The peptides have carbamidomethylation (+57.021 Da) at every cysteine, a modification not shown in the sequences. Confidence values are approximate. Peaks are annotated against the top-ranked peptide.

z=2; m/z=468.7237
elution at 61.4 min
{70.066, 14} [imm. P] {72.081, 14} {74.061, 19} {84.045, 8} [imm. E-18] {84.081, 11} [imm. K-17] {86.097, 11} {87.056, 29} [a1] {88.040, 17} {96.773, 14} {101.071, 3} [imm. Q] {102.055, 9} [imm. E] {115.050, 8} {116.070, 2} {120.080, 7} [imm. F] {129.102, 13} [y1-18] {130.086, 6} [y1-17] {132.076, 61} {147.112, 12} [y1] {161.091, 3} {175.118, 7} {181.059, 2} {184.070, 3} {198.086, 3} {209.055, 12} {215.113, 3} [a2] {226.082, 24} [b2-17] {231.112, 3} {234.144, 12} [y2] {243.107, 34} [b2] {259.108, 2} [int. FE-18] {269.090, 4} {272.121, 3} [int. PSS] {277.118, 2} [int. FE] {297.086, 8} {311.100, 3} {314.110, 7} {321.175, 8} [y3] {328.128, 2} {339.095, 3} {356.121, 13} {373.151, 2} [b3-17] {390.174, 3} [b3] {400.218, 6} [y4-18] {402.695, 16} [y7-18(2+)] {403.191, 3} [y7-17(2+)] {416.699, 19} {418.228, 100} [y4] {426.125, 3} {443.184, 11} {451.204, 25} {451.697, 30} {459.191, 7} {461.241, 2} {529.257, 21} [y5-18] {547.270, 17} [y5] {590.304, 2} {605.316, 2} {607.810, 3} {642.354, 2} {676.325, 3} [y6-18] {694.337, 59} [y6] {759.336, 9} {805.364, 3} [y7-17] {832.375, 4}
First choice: NQFEPSSK
Posterior probability: 0.99
Mods: none; Formula: C40H61N11O15; Calculated mass: 935.4349 Da; Mass error: -2.1 ppm; Intensity explained: 56%; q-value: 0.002; Neutral mass: 935.433 Da; Peptide ends: one end was not made by the enzyme

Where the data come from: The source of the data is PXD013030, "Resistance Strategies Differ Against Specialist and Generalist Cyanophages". Sample conditions: organism: Synechococcus; treatment: cyanophage infection. Cleaved with trypsin. MS instrument: Q Exactive | fragmentation: HCD.